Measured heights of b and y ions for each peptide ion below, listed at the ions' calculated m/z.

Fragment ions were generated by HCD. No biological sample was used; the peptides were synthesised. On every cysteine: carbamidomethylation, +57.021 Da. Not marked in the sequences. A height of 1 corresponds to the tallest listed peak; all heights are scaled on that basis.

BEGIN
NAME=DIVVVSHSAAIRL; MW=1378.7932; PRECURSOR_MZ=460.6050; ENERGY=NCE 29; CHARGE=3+
M/Z, Int., ion
132.102, 0.92, y1
229.118, 0.55, b2
288.203, 0.04, y2
328.187, 0.11, b3
384.230, 0.33, y7(2+)
401.287, 0.03, y3
427.746, 0.41, y8(2+)
472.324, 0.10, y4
477.280, 0.67, y9(2+)
526.814, 0.74, y10(2+)
543.361, 0.14, y5
576.348, 1.00, y11(2+)
630.393, 0.40, y6
767.452, 0.14, y7
854.484, 0.33, y8
953.553, 0.18, y9
END

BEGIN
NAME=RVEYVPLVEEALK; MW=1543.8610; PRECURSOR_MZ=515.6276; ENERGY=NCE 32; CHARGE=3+
M/Z, Int., ion
147.113, 0.10, y1
260.197, 0.06, y2
324.179, 0.02, b5(2+)
331.234, 0.08, y3
344.697, 0.01, y6(2+)
372.706, 0.03, b6(2+)
385.219, 0.30, b3
449.766, 0.47, y8(2+)
460.277, 0.09, y4
548.283, 1.00, b4
589.319, 0.19, y5
647.351, 0.86, b5
688.388, 0.49, y6
801.472, 0.22, y7
857.488, 0.10, b7
898.524, 0.40, y8
956.556, 0.01, b8
END

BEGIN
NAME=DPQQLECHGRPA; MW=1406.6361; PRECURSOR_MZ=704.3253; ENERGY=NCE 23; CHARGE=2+
M/Z, Int., ion
187.108, 0.03, y2
343.209, 0.04, y3
400.230, 0.05, y4
469.204, 0.04, b4
537.289, 0.04, y5
582.288, 0.05, b5
598.285, 0.09, y10(2+)
611.275, 0.28, b10(2+)
646.812, 1.00, y11(2+)
697.320, 0.07, y6
711.331, 0.03, b6
826.362, 0.09, y7
871.361, 0.03, b7
939.447, 0.04, y8
1008.420, 0.04, b8
1067.505, 0.04, y9
1221.543, 0.03, b10
END

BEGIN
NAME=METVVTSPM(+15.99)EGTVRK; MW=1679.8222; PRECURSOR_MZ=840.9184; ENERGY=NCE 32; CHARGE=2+
M/Z, Int., ion
147.113, 0.02, y1
261.090, 0.35, b2
303.214, 0.02, y2
362.138, 0.52, b3
461.206, 0.26, b4
467.245, 0.03, y8(2+)
510.761, 0.02, y9(2+)
560.352, 0.12, y5
561.285, 0.09, y10(2+)
610.819, 0.12, y11(2+)
660.353, 0.12, y12(2+)
661.323, 0.03, b6
689.394, 0.03, y6
710.877, 0.17, y13(2+)
836.429, 0.03, y7
933.482, 0.56, y8
1020.514, 0.46, y9
1121.562, 1.00, y10
1220.630, 0.54, y11
1319.699, 0.08, y12
1420.746, 0.07, y13
END

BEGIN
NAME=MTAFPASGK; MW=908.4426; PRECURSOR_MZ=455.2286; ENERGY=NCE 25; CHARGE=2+
M/Z, Int., ion
147.113, 0.03, y1
204.134, 0.02, y2
230.132, 0.03, y5(2+)
233.095, 0.34, b2
291.166, 0.06, y3
303.666, 0.03, y6(2+)
304.133, 0.10, b3
362.203, 0.01, y4
389.708, 0.04, y8(2+)
451.201, 0.02, b4
459.256, 0.65, y5
606.325, 0.33, y6
677.362, 1.00, y7
778.409, 0.60, y8
END